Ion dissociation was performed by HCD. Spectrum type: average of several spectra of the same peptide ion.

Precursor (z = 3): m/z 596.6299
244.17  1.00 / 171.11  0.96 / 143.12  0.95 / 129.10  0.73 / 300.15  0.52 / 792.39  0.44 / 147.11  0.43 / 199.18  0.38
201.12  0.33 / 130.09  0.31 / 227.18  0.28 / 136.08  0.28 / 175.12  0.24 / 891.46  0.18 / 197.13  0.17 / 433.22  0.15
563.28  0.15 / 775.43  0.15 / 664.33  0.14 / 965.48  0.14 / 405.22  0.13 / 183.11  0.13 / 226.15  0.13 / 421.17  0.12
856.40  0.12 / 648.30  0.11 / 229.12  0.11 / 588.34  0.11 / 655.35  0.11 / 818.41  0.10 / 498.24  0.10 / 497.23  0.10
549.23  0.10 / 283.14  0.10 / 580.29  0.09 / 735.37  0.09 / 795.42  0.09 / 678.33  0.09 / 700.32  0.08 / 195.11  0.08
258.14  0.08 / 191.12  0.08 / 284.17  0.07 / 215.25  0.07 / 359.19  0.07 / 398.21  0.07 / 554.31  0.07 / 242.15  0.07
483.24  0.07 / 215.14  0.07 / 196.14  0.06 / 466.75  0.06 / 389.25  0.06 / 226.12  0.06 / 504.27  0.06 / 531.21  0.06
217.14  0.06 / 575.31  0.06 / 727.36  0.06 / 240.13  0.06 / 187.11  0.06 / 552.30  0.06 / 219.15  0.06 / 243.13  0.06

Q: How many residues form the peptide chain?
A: 14 residues in total.

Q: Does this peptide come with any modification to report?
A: Yes - cyclisation to pyroglutamate on Q1.

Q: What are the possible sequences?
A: Q[-17.0265]IAHFFEHYKDLEK
P(correct): 99%
Next best: none in contention

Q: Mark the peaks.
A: 129.10 y1-H2O | 130.09 y1-NH3 | 136.08 immonium Y | 147.11 y1 | 197.13 a2 | 258.14 y2-H2O | 389.25 y3 | 398.21 y6++ | 405.22 a4 | 433.22 b4 | 466.75 y7++ | 497.23 b8++ | 498.24 y11+++ | 504.27 y4 | 552.30 a5 | 580.29 b5 | 678.33 y10++ | 700.32 b11++ | 727.36 b6 | 795.42 y6 | 856.40 b7